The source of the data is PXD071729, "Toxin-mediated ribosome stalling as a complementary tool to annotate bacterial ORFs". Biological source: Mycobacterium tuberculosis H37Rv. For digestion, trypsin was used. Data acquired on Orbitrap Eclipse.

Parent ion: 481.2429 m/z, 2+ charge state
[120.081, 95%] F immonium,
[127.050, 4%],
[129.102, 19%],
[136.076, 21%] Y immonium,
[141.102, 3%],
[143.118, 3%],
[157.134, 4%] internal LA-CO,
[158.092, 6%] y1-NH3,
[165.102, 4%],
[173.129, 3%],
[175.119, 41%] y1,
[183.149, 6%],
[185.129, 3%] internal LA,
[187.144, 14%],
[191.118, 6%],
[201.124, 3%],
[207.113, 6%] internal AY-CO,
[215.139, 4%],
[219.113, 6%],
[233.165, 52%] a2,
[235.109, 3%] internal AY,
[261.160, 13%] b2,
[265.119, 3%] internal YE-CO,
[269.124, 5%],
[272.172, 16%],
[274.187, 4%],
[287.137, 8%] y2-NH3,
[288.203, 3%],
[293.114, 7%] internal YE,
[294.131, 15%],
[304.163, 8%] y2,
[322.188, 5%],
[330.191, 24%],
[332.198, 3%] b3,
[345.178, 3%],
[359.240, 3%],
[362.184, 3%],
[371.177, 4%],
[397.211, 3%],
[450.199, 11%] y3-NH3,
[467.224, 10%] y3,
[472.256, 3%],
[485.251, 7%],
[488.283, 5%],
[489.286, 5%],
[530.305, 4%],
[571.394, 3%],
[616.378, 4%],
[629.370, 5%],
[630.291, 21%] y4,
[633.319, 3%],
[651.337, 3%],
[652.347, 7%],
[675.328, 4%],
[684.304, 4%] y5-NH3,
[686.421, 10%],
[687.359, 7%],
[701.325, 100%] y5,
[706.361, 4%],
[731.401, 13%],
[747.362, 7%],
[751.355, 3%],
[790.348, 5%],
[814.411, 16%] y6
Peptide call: FLAYYER
Confidence: very strong
PTMs: none | Calculated mass: 960.4705 Da | Error: +0.8 ppm | Protein: Ferredoxin reductase (Rv0688, P95034) | Location: 362-368 | Organism: Mycobacterium tuberculosis | Measured neutral mass: 960.471 Da